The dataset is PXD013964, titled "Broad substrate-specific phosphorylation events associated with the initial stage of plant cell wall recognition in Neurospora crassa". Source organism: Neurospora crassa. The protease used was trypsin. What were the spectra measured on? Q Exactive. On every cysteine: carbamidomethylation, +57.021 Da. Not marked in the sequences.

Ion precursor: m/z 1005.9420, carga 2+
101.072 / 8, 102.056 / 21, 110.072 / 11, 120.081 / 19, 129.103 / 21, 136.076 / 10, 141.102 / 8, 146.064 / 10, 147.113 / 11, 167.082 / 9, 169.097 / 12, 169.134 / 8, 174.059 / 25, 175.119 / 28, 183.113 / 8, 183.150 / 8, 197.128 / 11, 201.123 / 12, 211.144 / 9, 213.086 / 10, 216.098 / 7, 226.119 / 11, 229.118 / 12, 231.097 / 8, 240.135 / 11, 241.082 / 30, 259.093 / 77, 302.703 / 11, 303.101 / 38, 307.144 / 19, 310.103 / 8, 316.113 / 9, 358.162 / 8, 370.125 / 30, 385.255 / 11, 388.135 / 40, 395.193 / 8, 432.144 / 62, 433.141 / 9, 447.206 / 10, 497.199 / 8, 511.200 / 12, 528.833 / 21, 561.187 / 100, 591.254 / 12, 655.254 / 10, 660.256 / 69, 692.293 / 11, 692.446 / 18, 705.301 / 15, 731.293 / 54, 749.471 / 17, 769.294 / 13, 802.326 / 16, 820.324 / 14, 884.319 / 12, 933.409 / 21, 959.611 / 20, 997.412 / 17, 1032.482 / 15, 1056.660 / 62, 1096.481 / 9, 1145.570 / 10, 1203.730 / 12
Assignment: [Acetyl]-MEEEVAALVIDNGSGM[Oxidation]CK
Conf.: secure
Modified residues: acetylation on the N-terminus and oxidation on M16
Chemical formula: C81H135N21O32S3
Precursor error: -2.5 ppm
Bond coverage: 15 of 17
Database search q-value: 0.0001
Source protein: Actin (act, P78711)
Protein positions: 1-18
Organism: Neurospora crassa
Order taken from the database: G13-S14, G15-M16
Peak identities: 147.113 (y1 +K), 307.144 (y2 +C), 511.200 (y4 +GM[Oxidation]), 655.254 (y6 +GS), 769.294 (y7 +N), 884.319 (y8 +D), 997.412 (y9 +I), 1096.481 (y10 +V), 174.059 (b1 +[Acetyl]-M), 303.101 (b2 +E), 432.144 (b3 +E), 561.187 (b4 +E), 660.256 (b5 +V), 731.293 (b6 +A), 802.326 (b7 +A), 129.103 (y1-H2O), 447.206 (y4-CH4SO), 591.254 (y6-CH4SO), 705.301 (y7-CH4SO), 820.324 (y8-CH4SO), 933.409 (y9-CH4SO), 1032.482 (y10-CH4SO), 1145.570 (y11-CH4SO), 146.064 (a1), 358.162 (internal EEV), 370.125 (internal EEE-H2O), 388.135 (internal EEE), 102.056 (imm E)